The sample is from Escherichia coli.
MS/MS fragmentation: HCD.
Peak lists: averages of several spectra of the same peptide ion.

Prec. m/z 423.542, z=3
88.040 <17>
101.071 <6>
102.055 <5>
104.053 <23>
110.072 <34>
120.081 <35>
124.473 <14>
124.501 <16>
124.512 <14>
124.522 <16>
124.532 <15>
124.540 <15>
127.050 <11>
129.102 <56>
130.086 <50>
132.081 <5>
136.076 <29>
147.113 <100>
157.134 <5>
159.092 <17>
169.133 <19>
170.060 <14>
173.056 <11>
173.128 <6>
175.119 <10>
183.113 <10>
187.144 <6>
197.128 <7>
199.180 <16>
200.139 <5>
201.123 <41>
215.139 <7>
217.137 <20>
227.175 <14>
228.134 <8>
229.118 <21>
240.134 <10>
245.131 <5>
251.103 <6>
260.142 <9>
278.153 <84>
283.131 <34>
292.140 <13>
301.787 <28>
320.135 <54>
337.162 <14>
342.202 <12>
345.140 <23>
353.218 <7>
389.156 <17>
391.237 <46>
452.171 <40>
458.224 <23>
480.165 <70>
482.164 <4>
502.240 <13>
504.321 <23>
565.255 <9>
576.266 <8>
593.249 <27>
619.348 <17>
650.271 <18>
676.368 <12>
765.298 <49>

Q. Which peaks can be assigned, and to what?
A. 147.11 [y_1 +K] | 278.15 [y_2 +M] | 391.24 [y_3 +L] | 504.32 [y_4 +L] | 619.35 [y_5 +D] | 676.37 [y_6 +G] | 320.14 [b_3 +E[Glu->pyro-Glu]AH] | 480.17 [b_4 +C[Carbamidomethyl]] | 593.25 [b_5 +L] | 650.27 [b_6 +G] | 765.30 [b_7 +D] | 129.10 [y_1-H2O] | 130.09 [y_1-NH3] | 260.14 [y_2-H2O] | 292.14 [a_3] | 452.17 [a_4] | 565.26 [a_5] | 173.06 [internal-GD] | 199.18 [internal-LL-CO] | 201.12 [internal-DL-CO] | 217.14 [internal-LM-CO] | 227.18 [internal-LL] | 229.12 [internal-DL] | 245.13 [internal-LM] | 342.20 [internal-DLL] | 88.04 [immonium D] | 104.05 [immonium M] | 110.07 [immonium H]

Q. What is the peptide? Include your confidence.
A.
* E[Glu->pyro-Glu]AHC[Carbamidomethyl]LGDLLMK [0.99]

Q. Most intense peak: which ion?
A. That's y_1 at m/z 147.113, in other words the last residue (K), charge 1+.

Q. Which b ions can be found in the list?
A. b3, b4, b5, b6 and b7.